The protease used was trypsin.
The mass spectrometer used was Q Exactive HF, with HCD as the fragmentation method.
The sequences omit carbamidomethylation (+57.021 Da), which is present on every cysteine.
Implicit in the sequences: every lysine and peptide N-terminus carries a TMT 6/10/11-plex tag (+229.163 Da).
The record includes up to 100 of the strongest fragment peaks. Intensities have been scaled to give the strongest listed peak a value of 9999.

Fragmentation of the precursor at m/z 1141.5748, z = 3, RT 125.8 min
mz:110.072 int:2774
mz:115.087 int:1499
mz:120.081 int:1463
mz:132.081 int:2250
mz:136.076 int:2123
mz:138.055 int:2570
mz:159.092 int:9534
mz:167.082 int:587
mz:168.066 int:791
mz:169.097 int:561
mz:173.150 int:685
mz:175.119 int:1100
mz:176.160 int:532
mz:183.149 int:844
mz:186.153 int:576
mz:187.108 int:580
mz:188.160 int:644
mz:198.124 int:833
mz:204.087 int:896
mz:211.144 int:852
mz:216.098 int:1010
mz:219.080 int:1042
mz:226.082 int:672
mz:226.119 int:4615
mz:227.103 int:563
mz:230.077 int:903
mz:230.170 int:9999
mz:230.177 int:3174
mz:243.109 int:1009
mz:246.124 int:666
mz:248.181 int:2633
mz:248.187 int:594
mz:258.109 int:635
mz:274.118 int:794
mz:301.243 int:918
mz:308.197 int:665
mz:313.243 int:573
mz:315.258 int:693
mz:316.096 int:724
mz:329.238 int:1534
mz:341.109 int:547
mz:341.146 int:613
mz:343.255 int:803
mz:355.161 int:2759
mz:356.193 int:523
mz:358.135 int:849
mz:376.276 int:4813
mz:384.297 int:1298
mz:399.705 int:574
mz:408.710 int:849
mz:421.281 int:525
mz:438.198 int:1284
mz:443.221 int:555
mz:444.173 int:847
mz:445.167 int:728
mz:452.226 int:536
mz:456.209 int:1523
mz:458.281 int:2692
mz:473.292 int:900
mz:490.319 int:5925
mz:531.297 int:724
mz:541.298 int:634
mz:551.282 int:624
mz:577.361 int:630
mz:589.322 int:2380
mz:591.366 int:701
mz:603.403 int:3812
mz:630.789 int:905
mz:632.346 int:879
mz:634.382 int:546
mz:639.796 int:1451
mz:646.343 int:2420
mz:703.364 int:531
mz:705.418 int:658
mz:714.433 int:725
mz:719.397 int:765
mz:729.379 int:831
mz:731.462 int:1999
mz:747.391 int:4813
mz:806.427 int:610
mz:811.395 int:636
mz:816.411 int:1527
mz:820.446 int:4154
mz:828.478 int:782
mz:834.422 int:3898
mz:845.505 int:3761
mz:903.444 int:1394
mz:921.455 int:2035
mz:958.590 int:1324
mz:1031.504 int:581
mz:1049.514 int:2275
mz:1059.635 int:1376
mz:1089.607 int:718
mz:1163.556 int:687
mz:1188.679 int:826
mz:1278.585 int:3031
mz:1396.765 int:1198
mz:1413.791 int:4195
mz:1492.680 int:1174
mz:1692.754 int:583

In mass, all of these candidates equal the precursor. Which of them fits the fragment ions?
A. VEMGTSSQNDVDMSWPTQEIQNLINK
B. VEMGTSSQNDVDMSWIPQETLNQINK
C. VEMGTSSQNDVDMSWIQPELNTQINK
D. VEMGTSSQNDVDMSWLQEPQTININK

Answer: B (VEMGTSSQNDVDMSWIPQETLNQINK).

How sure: near certain
Matched peaks:
159.092	imm(W)
183.149	internal-IP-28
198.124	internal-PQ-28
211.144	internal-IP
216.098	internal-SQ
219.080	internal-MS
226.119	internal-PQ
230.077	internal-ND
230.170	tag ion
243.109	internal-QN
246.124	internal-SW-28
258.109	internal-QE
274.118	internal-SW
301.243	a1
329.238	b1
355.161	internal-PQE
356.193	internal-LNQ
358.135	internal-QND
376.276	y1
444.173	internal-NDVD
445.167	internal-SQND
456.209	internal-PQET
458.281	b2
473.292	y2-17
490.319	y2
589.322	b3
603.403	y3
646.343	b4
714.433	y4-17
719.397	a5
729.379	b5-18
731.462	y4
747.391	b5
806.427	a6
816.411	b6-18
828.478	y5-17
834.422	b6
845.505	y5
903.444	b7-18
921.455	b7
958.590	y6
1031.504	b8-18
1049.514	b8
1059.635	y7
1163.556	b9
1188.679	y8
1278.585	b10
1396.765	y10-17
1413.791	y10
1492.680	b12
1692.754	b14-18